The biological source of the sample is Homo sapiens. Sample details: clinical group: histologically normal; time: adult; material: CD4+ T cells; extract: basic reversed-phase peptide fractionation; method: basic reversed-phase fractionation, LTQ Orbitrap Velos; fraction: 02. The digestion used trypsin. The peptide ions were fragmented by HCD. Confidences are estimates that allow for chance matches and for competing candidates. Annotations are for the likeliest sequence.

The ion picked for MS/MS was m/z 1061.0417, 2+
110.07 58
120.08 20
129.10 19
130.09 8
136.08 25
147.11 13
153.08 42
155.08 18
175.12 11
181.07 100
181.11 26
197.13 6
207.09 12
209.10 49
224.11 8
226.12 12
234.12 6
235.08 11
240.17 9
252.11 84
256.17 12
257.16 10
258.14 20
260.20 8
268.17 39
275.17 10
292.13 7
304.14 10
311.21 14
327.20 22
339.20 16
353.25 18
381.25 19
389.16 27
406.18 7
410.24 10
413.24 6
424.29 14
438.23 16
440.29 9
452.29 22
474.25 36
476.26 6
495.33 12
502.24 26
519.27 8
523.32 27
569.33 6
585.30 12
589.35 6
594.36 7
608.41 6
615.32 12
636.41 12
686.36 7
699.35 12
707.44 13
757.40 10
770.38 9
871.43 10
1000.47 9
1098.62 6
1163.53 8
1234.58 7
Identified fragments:
ion	m/z
y(1) +K	147.11
y(2) +Q	275.17
y(3) +Y	438.23
y(4) +F	585.30
y(5) +N	699.35
y(6) +A	770.38
y(7) +T	871.43
y(8) +E	1000.47
y(9) +Y	1163.53
y(10) +A	1234.58
b(1) +(carb)-H	181.07
b(2) +A	252.11
b(4) +PG	406.18
b(5) +L	519.27
y(1)-H2O	129.10
y(1)-NH3	130.09
y(2)-H2O	257.16
y(2)-NH3	258.14
a(1)	153.08
a(2)	224.11
internal-PG	155.08
internal-APG	226.12
internal-IAA	256.17
internal-PGL	268.17
internal-YQ	292.13
internal-AALA	327.20
internal-APGL	339.20
internal-PGLI	381.25
internal-PGLIA	452.29
internal-PGLIAA	523.32
imm H	110.07
imm F	120.08
imm Y	136.08
Proposed peptide: (carb)-HAPGLIAALAYETANFYQK
Conf.: secure, 99%
Modifications: carbamylation on the N-terminus
Explained intensity: 63%
Cleavages seen: 14 of 18
From protein: BRO1 domain-containing protein BROX (BROX, Q5VW32)
Location: 204-222
Protein's organism: Homo sapiens
Residues whose order the peaks leave open: P3-G4, I6-L9